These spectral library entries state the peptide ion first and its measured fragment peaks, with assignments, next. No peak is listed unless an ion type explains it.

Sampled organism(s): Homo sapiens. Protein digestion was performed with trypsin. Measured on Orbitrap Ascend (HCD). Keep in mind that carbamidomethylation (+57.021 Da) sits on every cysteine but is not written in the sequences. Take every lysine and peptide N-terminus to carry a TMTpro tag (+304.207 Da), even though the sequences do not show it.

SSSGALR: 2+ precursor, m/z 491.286
mass=158.092, height=241 "y1-NH3"
mass=175.119, height=999 "y1"
mass=216.097, height=43 "int SGA"
mass=271.176, height=123 "y2-NH3"
mass=288.202, height=59 "y2"
mass=305.214, height=54 "intact tag"
mass=392.245, height=103 "b1"
mass=416.260, height=51 "y4"
mass=461.268, height=61 "b2-H2O"
mass=479.279, height=115 "b2"
mass=482.280, height=131 "p-H2O 2+"
mass=503.292, height=47 "y5"
mass=548.299, height=103 "b3-H2O"
mass=566.310, height=204 "b3"
mass=573.297, height=43 "y6-NH3"
mass=590.324, height=96 "y6"
mass=666.373, height=121 "a5"
mass=676.357, height=130 "b5-H2O"
mass=694.368, height=698 "b5"
Assignment confidence: 98%

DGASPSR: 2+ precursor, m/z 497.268
mass=157.097, height=42 "int SP-CO"
mass=158.092, height=75 "y1-NH3"
mass=175.119, height=306 "y1"
mass=185.092, height=45 "int SP"
mass=216.098, height=16 "int GAS"
mass=245.124, height=37 "y2-NH3"
mass=272.124, height=16 "int SPS"
mass=305.213, height=24 "intact tag"
mass=342.177, height=284 "y3-NH3"
mass=359.203, height=100 "y3"
mass=420.241, height=448 "b1"
mass=429.208, height=33 "y4-NH3"
mass=446.235, height=53 "y4"
mass=488.263, height=131 "p-H2O 2+"
mass=520.305, height=19 "a3"
mass=548.299, height=114 "b3"
mass=556.284, height=126 "y6-H2O"
mass=557.266, height=88 "y6-NH3"
mass=574.294, height=999 "y6"
mass=607.337, height=64 "a4"
mass=617.321, height=54 "b4-H2O"
mass=635.331, height=365 "b4"
mass=791.424, height=22 "a6"
mass=801.404, height=33 "b6-H2O"
mass=819.420, height=95 "b6"
Assignment confidence: 85%

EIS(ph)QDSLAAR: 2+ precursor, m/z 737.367
mass=158.092, height=12 "y1-NH3"
mass=175.119, height=47 "y1"
mass=300.166, height=10 "y3-NH3"
mass=317.193, height=11 "y3"
mass=434.257, height=38 "b1"
mass=517.309, height=108 "y5"
mass=547.341, height=12 "b2"
mass=616.362, height=16 "b3-H3PO4"
mass=688.378, height=999 "p-H3PO4 2+"
mass=728.361, height=10 "p-H2O 2+"
mass=760.394, height=21 "y7"
mass=829.415, height=17 "y8-H3PO4"
mass=859.447, height=49 "b5-H3PO4"
mass=942.499, height=40 "y9-H3PO4"
mass=946.480, height=16 "b6-H3PO4"
mass=1059.565, height=10 "b7-H3PO4"
mass=1130.601, height=16 "b8-H3PO4"
mass=1201.629, height=16 "b9-H3PO4"
Assignment confidence: 99%

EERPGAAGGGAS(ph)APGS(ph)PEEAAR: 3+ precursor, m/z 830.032
mass=158.092, height=24 "y1-NH3"
mass=175.119, height=114 "y1"
mass=246.156, height=32 "y2"
mass=317.193, height=105 "y3"
mass=360.204, height=32 "b3 2+"
mass=428.225, height=20 "y4-H2O"
mass=434.257, height=37 "b1"
mass=446.235, height=71 "y4"
mass=593.811, height=31 "b10 2+"
mass=629.329, height=58 "b11 2+"
mass=654.320, height=21 "y6-H2O"
mass=663.839, height=227 "b12-H3PO4 2+"
mass=672.330, height=409 "y6"
mass=699.358, height=274 "b13-H3PO4 2+"
mass=702.373, height=20 "b3-NH3"
mass=741.351, height=23 "y7-H3PO4"
mass=776.393, height=28 "b15-H3PO4 2+"
mass=797.372, height=999 "p-H3PO4 3+"
mass=859.892, height=87 "b16-H3PO4 2+"
mass=895.425, height=171 "y9-H3PO4"
mass=927.486, height=17 "b6-NH3"
mass=966.463, height=70 "y10-H3PO4"
mass=993.401, height=60 "y9"
mass=1037.462, height=18 "b19-H3PO4 2+"
mass=1064.438, height=21 "y10"
mass=1326.671, height=17 "b12-H3PO4"
mass=1397.709, height=39 "b13-H3PO4"
Assignment confidence: 99%